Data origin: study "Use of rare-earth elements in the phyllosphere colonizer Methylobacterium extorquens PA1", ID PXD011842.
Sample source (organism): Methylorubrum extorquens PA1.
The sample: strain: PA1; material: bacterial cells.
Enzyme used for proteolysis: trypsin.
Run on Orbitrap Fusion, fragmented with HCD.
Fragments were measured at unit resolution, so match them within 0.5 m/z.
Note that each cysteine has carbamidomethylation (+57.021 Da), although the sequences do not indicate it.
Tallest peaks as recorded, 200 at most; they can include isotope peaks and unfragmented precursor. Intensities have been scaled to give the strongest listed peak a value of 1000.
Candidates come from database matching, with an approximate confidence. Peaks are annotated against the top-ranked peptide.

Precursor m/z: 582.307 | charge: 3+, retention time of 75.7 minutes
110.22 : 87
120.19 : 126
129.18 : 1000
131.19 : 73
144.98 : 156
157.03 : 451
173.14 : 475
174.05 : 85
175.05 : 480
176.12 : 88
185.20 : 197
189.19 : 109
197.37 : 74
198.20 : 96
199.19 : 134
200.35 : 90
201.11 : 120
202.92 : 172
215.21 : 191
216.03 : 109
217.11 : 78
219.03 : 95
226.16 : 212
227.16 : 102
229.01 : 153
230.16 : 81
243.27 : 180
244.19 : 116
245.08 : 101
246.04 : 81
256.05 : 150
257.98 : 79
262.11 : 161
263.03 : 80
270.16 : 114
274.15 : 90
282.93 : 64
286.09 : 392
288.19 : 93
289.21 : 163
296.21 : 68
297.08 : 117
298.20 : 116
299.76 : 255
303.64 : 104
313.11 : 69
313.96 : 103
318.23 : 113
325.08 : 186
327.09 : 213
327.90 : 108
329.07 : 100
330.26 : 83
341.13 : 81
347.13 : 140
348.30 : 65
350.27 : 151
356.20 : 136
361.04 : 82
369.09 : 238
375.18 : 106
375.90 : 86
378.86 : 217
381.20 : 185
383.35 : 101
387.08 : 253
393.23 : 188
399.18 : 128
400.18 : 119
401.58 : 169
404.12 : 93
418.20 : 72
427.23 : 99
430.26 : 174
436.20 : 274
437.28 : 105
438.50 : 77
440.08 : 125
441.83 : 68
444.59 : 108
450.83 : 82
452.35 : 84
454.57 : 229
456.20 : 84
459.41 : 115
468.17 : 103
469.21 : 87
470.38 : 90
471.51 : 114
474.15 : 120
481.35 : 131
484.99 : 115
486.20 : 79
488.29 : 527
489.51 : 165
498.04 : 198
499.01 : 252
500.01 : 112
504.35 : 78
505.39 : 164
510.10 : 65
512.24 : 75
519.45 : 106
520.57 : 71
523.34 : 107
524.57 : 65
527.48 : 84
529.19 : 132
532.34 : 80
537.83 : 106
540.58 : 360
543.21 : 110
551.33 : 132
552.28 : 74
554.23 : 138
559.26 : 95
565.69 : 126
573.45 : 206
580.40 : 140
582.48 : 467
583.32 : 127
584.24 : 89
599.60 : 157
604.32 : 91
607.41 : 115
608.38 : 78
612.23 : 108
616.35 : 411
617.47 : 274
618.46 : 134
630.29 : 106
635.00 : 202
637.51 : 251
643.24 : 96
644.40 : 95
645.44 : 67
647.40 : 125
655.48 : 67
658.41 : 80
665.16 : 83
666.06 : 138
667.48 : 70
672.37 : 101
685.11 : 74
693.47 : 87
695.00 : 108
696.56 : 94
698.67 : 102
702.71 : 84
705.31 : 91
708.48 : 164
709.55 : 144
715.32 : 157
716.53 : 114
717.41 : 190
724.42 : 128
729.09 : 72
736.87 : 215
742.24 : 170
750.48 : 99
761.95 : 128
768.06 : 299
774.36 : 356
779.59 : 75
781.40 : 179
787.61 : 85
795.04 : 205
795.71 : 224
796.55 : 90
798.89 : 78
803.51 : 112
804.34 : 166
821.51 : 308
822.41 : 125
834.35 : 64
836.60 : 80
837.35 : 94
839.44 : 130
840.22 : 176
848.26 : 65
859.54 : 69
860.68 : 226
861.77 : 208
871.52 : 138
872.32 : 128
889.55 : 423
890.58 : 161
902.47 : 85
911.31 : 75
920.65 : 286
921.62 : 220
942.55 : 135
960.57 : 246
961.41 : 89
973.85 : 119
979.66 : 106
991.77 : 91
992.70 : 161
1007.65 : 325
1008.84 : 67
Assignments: 175.05: y1 +R; 288.19: y2 +I; 488.29: y4 +SL; 616.35: y5 +Q; 717.41: y6 +T; 774.36: y7 +G; 889.55: y8 +D; 960.57: y9 +A; 795.04: y15++; 157.03: b2 +GV; 286.09: b3 +E; 399.18: b4 +I; 672.37: b7 +ASD; 381.20: b4-H2O; 129.18: a2; 890.58: y8 isotope; 961.41: y9 isotope
Rank 1: GVEIASDIADGTQSLIR
Estimated probability: 99%
Modifications: none | Explained intensity: 18% | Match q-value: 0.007 | Source protein: Aspartate carbamoyltransferase catalytic subunit (pyrB, A9W737) | Location: 275-291 | Organism: Methylorubrum extorquens